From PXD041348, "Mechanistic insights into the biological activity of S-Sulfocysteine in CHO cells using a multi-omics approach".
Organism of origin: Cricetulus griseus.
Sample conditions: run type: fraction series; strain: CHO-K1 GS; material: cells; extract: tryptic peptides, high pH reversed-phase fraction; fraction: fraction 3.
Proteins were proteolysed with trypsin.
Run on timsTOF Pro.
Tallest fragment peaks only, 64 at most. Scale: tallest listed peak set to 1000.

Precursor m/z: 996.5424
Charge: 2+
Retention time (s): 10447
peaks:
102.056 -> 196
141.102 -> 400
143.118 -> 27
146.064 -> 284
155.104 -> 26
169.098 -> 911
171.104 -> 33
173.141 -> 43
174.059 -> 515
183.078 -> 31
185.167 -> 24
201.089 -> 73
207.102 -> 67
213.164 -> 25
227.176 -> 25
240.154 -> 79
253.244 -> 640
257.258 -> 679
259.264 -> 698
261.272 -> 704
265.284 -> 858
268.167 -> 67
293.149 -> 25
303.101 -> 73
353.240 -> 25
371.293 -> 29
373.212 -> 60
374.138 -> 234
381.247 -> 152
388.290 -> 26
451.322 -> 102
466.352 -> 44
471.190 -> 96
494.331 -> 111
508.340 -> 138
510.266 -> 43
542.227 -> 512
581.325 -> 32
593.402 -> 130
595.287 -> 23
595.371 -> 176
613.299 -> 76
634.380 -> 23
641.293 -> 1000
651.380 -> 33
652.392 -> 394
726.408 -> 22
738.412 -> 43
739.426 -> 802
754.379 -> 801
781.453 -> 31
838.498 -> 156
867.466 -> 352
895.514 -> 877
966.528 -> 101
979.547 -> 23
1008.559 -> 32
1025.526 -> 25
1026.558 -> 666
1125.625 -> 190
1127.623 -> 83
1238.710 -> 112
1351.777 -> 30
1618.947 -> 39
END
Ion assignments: 451.322: y1, 508.340: y2, 595.371: y3, 652.392: y4, 739.426: y5, 838.498: y6, 895.514: y7, 1026.558: y8, 1125.625: y9, 1238.710: y10, 1351.777: y11, 1618.947: y14, 174.059: b1, 303.101: b2, 374.138: b3, 471.190: b4, 542.227: b5, 641.293: b6, 754.379: b7, 867.466: b8, 966.528: b9, 634.380: y4-H2O, 146.064: a1, 613.299: a6, 141.102: int. AP-CO, 169.098: int. AP, 227.176: int. LL, 268.167: int. PAV, 381.247: int. PAVL, 494.331: int. PAVLL, 593.402: int. PAVLLV, 102.056: imm(E)
Putative IDs: {"(+42.01)-MEAPAVLLVMGVSGSGK(+304.21)": "secure"}
PTMs: acetylation on the N-terminus and a TMTpro tag on K17
Chemical formula: C81[13C]7H151N19[15N]2O26S2
Explained intensity: 68%
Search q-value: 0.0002
Species: Cricetulus griseus
Precursor neutral mass: 1991.070 Da
Order not shown by the fragments: none